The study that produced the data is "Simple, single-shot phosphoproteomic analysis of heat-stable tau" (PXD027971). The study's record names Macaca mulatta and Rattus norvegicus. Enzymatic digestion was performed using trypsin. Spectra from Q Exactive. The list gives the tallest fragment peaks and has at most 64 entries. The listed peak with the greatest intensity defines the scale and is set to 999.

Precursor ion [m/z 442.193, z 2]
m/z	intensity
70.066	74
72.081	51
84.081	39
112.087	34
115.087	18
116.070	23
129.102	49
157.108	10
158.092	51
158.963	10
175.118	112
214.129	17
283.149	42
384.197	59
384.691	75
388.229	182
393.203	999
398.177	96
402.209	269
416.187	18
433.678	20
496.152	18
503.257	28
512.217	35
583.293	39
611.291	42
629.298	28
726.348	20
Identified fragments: 72.081 is immonium V, 112.087 is immonium R-17, 157.108 is y1-18, 158.092 is y1-17, 175.118 is y1, 214.129 is b2, 283.149 is b3-98, 388.229 is y4, 393.203 is precursor-98^2, 398.177 is b4-98, 433.678 is precursor-17^2, 496.152 is b4, 503.257 is y5, 512.217 is b6-98, 611.291 is b7-98, 629.298 is y7-98
Putative peptide: RGS(ph)DGGVR (99%)
Mods: phosphorylation on S3 | Formula: C30H55N14O15P | Matched intensity: 72%